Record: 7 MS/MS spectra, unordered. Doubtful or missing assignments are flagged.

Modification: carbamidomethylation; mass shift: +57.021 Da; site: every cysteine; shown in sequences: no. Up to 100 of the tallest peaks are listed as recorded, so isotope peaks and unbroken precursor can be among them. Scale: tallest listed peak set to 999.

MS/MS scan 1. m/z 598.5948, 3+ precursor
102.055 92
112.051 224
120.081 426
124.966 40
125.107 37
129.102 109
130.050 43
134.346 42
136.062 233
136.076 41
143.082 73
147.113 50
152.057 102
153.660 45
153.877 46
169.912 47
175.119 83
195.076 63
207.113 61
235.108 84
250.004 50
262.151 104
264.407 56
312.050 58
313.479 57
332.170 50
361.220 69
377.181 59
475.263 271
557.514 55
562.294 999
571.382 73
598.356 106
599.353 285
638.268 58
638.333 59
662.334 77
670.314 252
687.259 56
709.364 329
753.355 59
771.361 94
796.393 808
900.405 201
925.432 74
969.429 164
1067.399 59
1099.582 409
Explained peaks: y1 = 175.119 | y2 = 262.151 | y3 = 361.220 | y4 = 475.263 | y5 = 562.294 | y6 = 709.364 | y7 = 796.393 | y8 = 925.432 | b6-98 = 670.314 | b7-98 = 771.361 | b8-98 = 900.405 | b9-18 = 1067.399 | internal-SF-28 = 207.113 | internal-SF = 235.108 | Imm-E = 102.055 | Imm-F = 120.081
Putative peptide: S[+79.9663]TDRLDTESFSNVSR
How sure: 0.85
Lower-ranked matches: ST[+79.9663]DRLDTESFSNVSR - 0.15
PTMs: phosphorylation on S1
Protein match: Tight junction protein ZO-1-like (A0A913X555)

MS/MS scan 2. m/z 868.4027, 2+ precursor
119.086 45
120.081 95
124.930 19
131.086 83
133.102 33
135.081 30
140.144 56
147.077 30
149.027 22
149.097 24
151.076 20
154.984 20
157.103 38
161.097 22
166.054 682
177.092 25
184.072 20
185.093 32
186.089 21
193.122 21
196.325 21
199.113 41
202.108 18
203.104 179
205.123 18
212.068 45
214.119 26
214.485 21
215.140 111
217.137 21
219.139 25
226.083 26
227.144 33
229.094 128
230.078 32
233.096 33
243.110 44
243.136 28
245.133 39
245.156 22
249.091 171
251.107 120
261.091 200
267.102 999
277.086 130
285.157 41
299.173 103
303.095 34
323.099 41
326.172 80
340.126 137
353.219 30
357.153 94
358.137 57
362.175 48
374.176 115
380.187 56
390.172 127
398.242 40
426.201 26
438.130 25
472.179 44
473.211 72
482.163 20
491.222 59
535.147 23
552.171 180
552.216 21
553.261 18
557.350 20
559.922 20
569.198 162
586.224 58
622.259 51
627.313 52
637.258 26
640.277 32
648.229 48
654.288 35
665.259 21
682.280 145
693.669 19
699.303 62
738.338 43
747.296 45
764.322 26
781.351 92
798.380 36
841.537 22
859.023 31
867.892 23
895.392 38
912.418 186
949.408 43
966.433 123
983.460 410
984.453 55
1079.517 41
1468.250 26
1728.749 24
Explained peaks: y1 = 166.054 | y2 = 267.102 | y3 = 380.187 | y5 = 640.277 | b2 = 229.094 | b3 = 357.153 | b5 = 586.224 | b6 = 699.303 | b7 = 798.380 | b8 = 912.418 | b9 = 983.460 | y2-64 = 203.104 | y2-18 = 249.091 | y3-18 = 362.175 | y4-18 = 491.222 | y5-18 = 622.259 | b2-17 = 212.068 | b3-17 = 340.126 | b5-17 = 569.198 | b6-17 = 682.280 | b7-17 = 781.351 | b8-17 = 895.392 | b9-17 = 966.433 | b10-17 = 1079.517 | internal-NA = 186.089 | internal-VN = 214.119 | internal-LT = 215.140 | internal-IM-28 = 217.137 | internal-ND = 230.078 | internal-ME-28 = 233.096 | internal-NQ = 243.110 | internal-EL = 243.136 | internal-IM = 245.133 | internal-ME = 261.091 | internal-VNA = 285.157 | internal-NAI = 299.173 | internal-QND = 358.137 | internal-IME = 374.176 | internal-IVNA = 398.242 | internal-NQND = 472.179
Putative peptide: NNQNDIVNAIMELTM[+15.9949]
How sure: 0.98
Lower-ranked matches: none found
PTMs: oxidation on M15
Protein match: NAC-A/B domain-containing protein (A0A913XP15)

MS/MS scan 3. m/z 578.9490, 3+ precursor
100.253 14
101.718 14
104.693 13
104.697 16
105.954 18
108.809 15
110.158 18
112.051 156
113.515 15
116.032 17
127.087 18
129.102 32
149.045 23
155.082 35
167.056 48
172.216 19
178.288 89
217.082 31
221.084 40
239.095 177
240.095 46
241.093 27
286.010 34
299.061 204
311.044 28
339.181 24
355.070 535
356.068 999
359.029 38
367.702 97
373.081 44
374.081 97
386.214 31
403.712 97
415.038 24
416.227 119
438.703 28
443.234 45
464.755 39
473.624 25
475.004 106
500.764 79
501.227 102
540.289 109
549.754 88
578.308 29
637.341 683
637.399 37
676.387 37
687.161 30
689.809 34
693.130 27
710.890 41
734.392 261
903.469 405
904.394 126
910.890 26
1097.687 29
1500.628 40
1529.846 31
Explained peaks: y4 = 386.214 | y6 = 540.289 | y7 = 637.341 | y8 = 734.392 | y8^2 = 367.702 | y9^2 = 416.227 | y10^2 = 464.755 | y14^2 = 676.387 | b2 = 217.082 | b8 = 904.394 | b9^2 = 501.227 | b10^2 = 549.754 | y15-98^2 = 710.890 | b8-98^2 = 403.712 | b9-98 = 903.469 | b10-98^2 = 500.764 | internal-GP-28 = 127.087 | internal-GP = 155.082
Putative peptide: SES[+79.9663]PLRGPPPPGPPGGR
How sure: 0.98
Lower-ranked matches: none found
PTMs: phosphorylation on S3

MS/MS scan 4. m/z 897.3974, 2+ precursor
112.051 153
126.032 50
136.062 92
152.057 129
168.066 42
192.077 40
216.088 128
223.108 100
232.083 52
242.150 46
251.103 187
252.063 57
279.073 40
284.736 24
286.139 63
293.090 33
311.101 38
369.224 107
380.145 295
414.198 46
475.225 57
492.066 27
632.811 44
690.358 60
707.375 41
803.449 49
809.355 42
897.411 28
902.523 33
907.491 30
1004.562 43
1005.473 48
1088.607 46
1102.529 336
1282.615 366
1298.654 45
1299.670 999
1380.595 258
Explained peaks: y3 = 369.224 | y7 = 809.355 | y9 = 1005.473 | y10 = 1102.529 | y12 = 1380.595 | b3 = 286.139 | b4 = 414.198 | y9-98 = 907.491 | y12-98 = 1282.615
Putative peptide: GDLQPT[+79.9663]PPVSVSS[+79.9663]PPR
How sure: 0.65
Lower-ranked matches: GDLQPT[+79.9663]PPVSVS[+79.9663]SPPR - 0.15; GDLQPT[+79.9663]PPVS[+79.9663]VSSPPR - 0.05

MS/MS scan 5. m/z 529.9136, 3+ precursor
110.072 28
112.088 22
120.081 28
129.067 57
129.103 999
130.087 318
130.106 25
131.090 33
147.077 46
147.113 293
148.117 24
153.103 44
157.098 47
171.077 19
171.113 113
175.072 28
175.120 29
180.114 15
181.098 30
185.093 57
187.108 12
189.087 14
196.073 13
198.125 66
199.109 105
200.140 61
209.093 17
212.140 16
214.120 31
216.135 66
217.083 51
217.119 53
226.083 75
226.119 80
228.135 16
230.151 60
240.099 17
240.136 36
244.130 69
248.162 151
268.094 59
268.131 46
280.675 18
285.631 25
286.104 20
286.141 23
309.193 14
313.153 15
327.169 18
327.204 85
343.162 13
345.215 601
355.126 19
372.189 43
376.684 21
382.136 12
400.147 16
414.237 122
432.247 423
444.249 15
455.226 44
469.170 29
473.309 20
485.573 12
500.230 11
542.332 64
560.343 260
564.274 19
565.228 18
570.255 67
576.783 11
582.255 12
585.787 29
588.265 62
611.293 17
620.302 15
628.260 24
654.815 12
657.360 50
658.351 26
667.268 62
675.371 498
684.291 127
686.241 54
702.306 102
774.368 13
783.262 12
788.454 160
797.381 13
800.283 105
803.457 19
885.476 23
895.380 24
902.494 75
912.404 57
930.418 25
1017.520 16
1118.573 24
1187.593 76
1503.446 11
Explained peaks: y1 = 147.113 | y2 = 248.162 | y3 = 345.215 | y4 = 432.247 | y5 = 560.343 | y5^2 = 280.675 | y6 = 675.371 | y7 = 788.454 | y8 = 902.494 | y9 = 1017.520 | y10 = 1118.573 | b2 = 216.135 | b6 = 686.241 | b7 = 800.283 | y1-18 = 129.103 | y1-17 = 130.087 | y2-18 = 230.151 | y3-18 = 327.204 | y4-18 = 414.237 | y5-18 = 542.332 | y6-18 = 657.360 | y8-17 = 885.476 | y11-98 = 1187.593 | b2-18 = 198.125 | b2-17 = 199.109 | b3-17 = 286.141 | b4-98 = 372.189 | b6-98 = 588.265 | b7-98 = 702.306 | b7-17 = 783.262 | b9-98 = 930.418 | internal-SS-28 = 147.077 | internal-SP-28 = 157.098 | internal-SS = 175.072 | internal-SP = 185.093 | internal-TD-28 = 189.087 | internal-NL-28 = 200.140 | internal-TD = 217.083 | internal-NL = 228.135 | internal-DK = 244.130 | internal-DNL = 343.162 | internal-LDKS = 444.249 | y1-18 iso1 = 130.106 | y1-17 iso1 = 131.090 | y1 iso1 = 148.117
Putative peptide: KSSS[+79.9663]TDNLDKSPTK
How sure: 0.80
Lower-ranked matches: KSS[+79.9663]STDNLDKSPTK - 0.15
Protein match: Shootin-1 (A0A913WSD3)

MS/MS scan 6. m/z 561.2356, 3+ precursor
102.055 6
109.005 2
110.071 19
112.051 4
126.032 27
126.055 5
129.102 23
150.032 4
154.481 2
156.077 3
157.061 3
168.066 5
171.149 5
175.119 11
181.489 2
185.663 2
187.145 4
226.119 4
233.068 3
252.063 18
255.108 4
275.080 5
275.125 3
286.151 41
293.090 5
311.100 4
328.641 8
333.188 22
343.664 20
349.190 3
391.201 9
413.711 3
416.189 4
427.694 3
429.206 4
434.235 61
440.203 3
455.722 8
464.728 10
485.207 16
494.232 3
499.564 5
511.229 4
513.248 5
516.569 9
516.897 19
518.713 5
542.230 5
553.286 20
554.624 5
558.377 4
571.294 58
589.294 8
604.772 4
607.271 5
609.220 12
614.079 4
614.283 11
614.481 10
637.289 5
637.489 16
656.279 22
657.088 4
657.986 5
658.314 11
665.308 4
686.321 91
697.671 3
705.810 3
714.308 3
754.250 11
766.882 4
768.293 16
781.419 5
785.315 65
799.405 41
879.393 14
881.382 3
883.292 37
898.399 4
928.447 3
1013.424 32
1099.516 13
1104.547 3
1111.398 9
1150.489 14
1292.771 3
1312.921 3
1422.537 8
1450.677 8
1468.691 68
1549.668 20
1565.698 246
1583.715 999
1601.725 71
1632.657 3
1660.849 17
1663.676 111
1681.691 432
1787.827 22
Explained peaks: y1 = 175.119 | y3 = 333.188 | y4 = 434.235 | y5 = 571.294 | y5^2 = 286.151 | y6 = 686.321 | y6^2 = 343.664 | y7 = 799.405 | y8 = 928.447 | y8^2 = 464.728 | y10 = 1099.516 | b4 = 416.189 | b7 = 754.250 | b8 = 883.292 | b10 = 1111.398 | y5-18 = 553.286 | y7-18^2 = 391.201 | y8-18^2 = 455.722 | y14-98 = 1468.691 | b2-17 = 255.108 | b5-98 = 485.207 | b6-98 = 542.230 | b7-98 = 656.279 | b7-98^2 = 328.641 | b8-98 = 785.315 | b9-98 = 898.399 | b10-98 = 1013.424 | b11-98 = 1150.489 | prec = 1681.691 | Imm-E = 102.055 | Imm-H = 110.071
Putative peptide: DRSGS[+79.9663]GNELDHTGTR
How sure: 0.50
Lower-ranked matches: DRS[+79.9663]GSGNELDHTGTR - 0.45

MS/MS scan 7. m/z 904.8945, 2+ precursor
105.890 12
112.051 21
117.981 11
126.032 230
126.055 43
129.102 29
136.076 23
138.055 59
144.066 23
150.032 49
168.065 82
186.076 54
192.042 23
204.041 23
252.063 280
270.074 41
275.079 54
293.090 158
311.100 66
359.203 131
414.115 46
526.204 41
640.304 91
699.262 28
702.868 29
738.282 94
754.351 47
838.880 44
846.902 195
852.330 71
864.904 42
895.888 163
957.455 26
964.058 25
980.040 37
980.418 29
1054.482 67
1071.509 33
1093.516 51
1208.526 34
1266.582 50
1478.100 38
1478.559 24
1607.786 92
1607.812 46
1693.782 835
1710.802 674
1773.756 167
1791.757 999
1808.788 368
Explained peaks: y3 = 359.203 | y4 = 526.204 | y6 = 738.282 | y7 = 852.330 | y8 = 980.418 | y9 = 1093.516 | y10 = 1208.526 | b8 = 957.455 | b9 = 1071.509 | y6-98 = 640.304 | y7-98 = 754.351 | b6-17 = 699.262 | b9-17 = 1054.482 | b11-17 = 1266.582 | prec-18^2 = 895.888 | prec = 1808.788
Putative peptide: QTENQDLKNPDS[+79.9663]PSR
How sure: 0.98
Lower-ranked matches: none found
PTMs: phosphorylation on S12
Protein match: Fibronectin type-III domain-containing protein (A0A913XRQ8)

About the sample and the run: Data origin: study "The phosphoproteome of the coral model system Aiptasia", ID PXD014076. Sample origin: Exaiptasia diaphana. Protease used: trypsin. Charge deconvolution was applied to those fragments whose charge was readable.